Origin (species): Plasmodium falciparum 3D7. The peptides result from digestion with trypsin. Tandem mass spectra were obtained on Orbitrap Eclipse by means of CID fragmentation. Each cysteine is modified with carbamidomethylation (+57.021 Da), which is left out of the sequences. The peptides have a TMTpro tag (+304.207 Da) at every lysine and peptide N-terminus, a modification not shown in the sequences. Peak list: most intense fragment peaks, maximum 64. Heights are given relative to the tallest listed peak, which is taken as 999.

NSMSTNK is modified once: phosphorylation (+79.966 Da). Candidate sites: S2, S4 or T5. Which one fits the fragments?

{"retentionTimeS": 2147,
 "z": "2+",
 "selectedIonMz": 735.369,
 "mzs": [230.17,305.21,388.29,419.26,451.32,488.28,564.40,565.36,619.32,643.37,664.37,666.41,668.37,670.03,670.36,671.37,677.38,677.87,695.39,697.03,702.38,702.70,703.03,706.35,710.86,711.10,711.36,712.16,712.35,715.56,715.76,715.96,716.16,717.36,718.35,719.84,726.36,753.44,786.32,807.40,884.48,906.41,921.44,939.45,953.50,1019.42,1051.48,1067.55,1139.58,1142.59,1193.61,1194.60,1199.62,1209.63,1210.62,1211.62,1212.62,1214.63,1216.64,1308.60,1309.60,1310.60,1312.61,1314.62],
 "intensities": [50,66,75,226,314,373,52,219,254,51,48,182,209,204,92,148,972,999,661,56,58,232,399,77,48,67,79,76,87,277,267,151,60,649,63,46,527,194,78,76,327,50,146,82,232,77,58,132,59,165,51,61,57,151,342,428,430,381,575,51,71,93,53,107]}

The observation of y4 at 753.44 and y5 at 884.48 is consistent with S2 and inconsistent with S4. Putting the modification on S2 matches y3 at 666.41, y4 at 753.44 and y5 at 884.48; putting it on T5 does not. The site turns out to be S2: NS[+79.9663]MSTNK.

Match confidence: 0.99
What each peak is: precursor-H2O++ at 726.36; b2-H3PO4 at 488.28; y5 at 884.48; y1 at 451.32; b3-H3PO4 at 619.32; y6-H3PO4 at 953.50; b1 at 419.26; y2 at 565.36; y4 at 753.44; y3 at 666.41; b6-H3PO4 at 921.44; b4-H2O at 786.32; b4-H3PO4 at 706.35; b6 at 1019.42; b5-H3PO4 at 807.40; intact tag at 305.21; y6 at 1051.48